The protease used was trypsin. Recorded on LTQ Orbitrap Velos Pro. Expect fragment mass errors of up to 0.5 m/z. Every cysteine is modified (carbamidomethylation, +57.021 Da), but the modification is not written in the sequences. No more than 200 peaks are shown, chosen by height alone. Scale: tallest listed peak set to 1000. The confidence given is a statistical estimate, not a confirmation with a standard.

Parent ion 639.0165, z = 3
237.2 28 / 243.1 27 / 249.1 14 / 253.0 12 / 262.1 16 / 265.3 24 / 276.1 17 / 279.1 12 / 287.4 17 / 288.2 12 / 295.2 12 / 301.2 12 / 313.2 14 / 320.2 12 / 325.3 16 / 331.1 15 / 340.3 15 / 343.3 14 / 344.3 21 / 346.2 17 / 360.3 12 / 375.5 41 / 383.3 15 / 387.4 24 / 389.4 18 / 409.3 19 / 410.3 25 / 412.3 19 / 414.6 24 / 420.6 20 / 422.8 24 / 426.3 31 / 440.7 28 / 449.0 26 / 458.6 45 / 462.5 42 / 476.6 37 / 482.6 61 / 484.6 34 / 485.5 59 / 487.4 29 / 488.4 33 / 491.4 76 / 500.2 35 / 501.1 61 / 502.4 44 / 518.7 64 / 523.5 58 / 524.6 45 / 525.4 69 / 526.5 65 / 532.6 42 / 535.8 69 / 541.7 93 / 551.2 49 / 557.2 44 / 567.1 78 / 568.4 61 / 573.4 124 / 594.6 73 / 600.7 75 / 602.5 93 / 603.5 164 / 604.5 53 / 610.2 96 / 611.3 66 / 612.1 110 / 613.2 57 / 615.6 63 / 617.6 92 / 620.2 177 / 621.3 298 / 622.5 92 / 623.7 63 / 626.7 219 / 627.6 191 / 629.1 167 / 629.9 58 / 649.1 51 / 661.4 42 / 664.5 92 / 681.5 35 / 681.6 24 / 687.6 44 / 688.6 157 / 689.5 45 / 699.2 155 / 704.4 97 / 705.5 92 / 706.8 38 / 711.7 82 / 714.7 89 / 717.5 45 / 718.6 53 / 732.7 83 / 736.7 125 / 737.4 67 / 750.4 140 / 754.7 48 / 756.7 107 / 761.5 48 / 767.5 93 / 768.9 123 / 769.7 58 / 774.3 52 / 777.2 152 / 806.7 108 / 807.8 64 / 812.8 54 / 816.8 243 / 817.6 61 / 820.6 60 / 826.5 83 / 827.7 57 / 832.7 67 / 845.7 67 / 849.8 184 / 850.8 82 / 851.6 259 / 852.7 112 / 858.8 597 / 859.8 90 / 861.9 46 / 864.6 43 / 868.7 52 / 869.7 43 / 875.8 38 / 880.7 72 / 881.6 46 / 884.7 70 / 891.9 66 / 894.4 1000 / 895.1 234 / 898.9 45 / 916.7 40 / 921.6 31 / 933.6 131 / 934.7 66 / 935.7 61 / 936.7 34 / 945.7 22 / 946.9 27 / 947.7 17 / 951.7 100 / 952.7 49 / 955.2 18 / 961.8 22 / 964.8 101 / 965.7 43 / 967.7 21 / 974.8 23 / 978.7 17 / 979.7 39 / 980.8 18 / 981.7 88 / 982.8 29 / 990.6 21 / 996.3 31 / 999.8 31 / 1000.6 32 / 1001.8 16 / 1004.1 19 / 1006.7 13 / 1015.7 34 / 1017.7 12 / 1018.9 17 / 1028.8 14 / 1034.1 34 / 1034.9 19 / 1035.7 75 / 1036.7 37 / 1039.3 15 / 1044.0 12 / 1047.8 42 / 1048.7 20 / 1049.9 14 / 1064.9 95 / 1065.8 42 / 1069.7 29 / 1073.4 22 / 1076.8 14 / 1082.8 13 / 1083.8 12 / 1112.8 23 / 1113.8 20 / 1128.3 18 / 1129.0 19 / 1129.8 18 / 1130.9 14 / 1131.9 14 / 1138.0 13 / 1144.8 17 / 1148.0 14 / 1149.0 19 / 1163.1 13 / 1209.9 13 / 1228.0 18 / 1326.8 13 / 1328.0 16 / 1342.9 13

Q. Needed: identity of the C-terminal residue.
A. K (lysine).

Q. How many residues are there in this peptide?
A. The peptide has 17 residues.

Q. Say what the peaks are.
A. y5 573.4, y6 +D 688.6, y7 +Y 851.6, y8 +L 964.8, y9 +A 1035.7, y13^2+ 711.7, y14^2+ +M 777.2, y15^2+ +Y 858.8, y16^2+ +A 894.4, b7 767.5, b8 +I 880.7, b9 +A 951.7, b10 +L 1064.9, y15-H2O^2+ 849.8, b9-H2O 933.6, y6 M+1 689.5, y7 M+1 852.7, b8 M+1 881.6, b9-H2O M+1 934.7, b9 M+1 952.7, y8 M+1 965.7, y9 M+1 1036.7, b10 M+1 1065.8

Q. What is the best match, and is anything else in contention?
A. KAYMTTAIALYDAINKK
Match probability: 99%

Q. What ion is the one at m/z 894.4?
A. For m/z 894.4, the assignment is y16^2+: the last 16 residues (AYMTTAIALYDAINKK), charge 2+.

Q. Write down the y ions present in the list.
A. y5, y6, y7, y8, y9, y13, y14, y15 and y16.